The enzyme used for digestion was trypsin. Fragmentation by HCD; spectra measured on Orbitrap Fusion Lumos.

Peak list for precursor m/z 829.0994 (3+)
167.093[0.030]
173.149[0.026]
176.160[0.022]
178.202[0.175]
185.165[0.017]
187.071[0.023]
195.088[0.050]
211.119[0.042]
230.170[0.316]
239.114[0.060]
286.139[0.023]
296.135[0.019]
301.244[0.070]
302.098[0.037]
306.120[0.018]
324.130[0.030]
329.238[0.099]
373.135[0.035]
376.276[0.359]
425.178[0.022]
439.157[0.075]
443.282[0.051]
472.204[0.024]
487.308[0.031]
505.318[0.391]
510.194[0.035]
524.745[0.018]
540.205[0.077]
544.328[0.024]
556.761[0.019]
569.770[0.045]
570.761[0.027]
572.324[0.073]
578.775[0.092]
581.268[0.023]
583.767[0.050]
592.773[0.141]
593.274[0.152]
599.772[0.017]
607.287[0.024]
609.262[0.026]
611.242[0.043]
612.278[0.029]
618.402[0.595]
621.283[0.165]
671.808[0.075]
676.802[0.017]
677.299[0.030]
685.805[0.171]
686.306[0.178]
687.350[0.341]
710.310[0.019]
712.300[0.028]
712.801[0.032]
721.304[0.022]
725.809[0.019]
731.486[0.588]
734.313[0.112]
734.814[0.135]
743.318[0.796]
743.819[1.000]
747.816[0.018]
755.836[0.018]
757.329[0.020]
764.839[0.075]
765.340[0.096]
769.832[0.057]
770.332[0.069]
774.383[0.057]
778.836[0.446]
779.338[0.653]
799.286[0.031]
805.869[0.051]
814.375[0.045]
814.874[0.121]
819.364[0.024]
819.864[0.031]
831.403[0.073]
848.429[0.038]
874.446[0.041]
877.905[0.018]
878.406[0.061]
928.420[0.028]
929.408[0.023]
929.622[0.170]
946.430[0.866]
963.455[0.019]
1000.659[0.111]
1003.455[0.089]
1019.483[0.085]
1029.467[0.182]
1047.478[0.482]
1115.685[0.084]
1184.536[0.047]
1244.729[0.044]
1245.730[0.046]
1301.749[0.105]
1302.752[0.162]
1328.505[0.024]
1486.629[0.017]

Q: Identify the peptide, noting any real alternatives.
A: {"[+229.1629]-VNEDSGDTHGEDAVVILEK[+229.1629]": "confident, 99%"}

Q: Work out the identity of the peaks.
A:
- y1, 376.276
- y2, 505.318
- y3, 618.402
- y4, 731.486
- y6, 929.622
- y7, 1000.659
- y8, 1115.685
- y9, 1244.729
- y10, 1301.749
- b1, 329.238
- b2, 443.282
- b3, 572.324
- b4, 687.350
- b5, 774.383
- b6, 831.403
- b7, 946.430
- b8, 1047.478
- b9, 1184.536
- b9++, 592.773
- b10++, 621.283
- b11++, 685.805
- b12++, 743.318
- b13++, 778.836
- b15++, 877.905
- y2-H2O, 487.308
- b6-NH3, 814.375
- b7-H2O, 928.420
- b7-NH3, 929.408
- b8-H2O, 1029.467
- b9-H2O++, 583.767
- b10-H2O++, 612.278
- b11-H2O++, 676.802
- b12-H2O++, 734.313
- b13-H2O++, 769.832
- b14-H2O++, 819.364
- b14-NH3++, 819.864
- a1, 301.244
- a3, 544.328
- a8, 1019.483
- internal HG-CO, 167.093
- internal GE, 187.071
- internal HG, 195.088
- internal TH-CO, 211.119
- internal TH, 239.114
- internal DAV, 286.139
- internal THG, 296.135
- internal GED, 302.098
- internal HGE-H2O, 306.120
- internal HGE, 324.130
- internal GEDA, 373.135
- internal THGE, 425.178
- internal HGED, 439.157
- cleaved tag, 230.170
- b9++ 13C, 593.274
- b11++ 13C, 686.306
- b12-H2O++ 13C, 734.814
- b12++ 13C, 743.819
- b13-H2O++ 13C, 770.332
- b13++ 13C, 779.338
- y9 13C, 1245.730
- y10 13C, 1302.752